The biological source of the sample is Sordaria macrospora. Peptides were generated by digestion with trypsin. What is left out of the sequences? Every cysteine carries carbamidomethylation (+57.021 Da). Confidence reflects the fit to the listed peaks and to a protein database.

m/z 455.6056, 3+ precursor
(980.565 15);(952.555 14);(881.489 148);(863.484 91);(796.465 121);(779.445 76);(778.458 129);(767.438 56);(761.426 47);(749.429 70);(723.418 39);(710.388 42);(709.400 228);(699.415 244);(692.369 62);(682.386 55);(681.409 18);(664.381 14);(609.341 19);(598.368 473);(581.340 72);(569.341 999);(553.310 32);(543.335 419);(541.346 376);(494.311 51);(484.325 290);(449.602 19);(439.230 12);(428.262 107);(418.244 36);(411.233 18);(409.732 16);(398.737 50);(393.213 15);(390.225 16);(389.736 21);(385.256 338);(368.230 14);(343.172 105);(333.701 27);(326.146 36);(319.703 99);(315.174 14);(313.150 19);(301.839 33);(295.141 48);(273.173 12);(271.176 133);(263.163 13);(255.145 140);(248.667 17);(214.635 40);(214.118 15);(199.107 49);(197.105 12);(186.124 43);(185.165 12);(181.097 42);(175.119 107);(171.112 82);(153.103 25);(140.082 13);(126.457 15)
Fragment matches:
* 171.112 = internal PT-28
* 175.119 = y1
* 181.097 = internal PT-18
* 186.124 = internal NV-28
* 197.105 = b2-17
* 199.107 = internal PT
* 214.118 = internal NV
* 255.145 = y2-17
* 295.141 = internal PTN-18
* 313.150 = internal PTN
* 315.174 = a3
* 326.146 = b3-17
* 333.701 = b6^2+
* 343.172 = b3
* 368.230 = y3-17
* 385.256 = y3
* 389.736 = y7-18^2+
* 390.225 = y7-17^2+
* 398.737 = y7^2+
* 439.230 = b4-17
* 449.602 = precursor-18^3+
* 484.325 = y4
* 541.346 = a5
* 569.341 = b5
* 581.340 = y5-17
* 598.368 = y5
* 681.409 = y6-18
* 682.386 = y6-17
* 699.415 = y6
* 749.429 = b7-18
* 767.438 = b7
* 778.458 = y7-18
* 779.445 = y7-17
* 796.465 = y7
* 881.489 = b8
Call: GRELLPTNVIPR
Confidence in the match: 0.99
Close rivals: -
PTMs: none
Chemical formula: C60H105N19O17
Theoretical neutral mass: 1363.7936 Da
Explained intensity: 72%
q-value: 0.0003
Species: Sordaria macrospora
Observed mass: 1363.795 Da
Specificity: one end was not made by the enzyme
Order taken from the database: G1-E3, I10-P11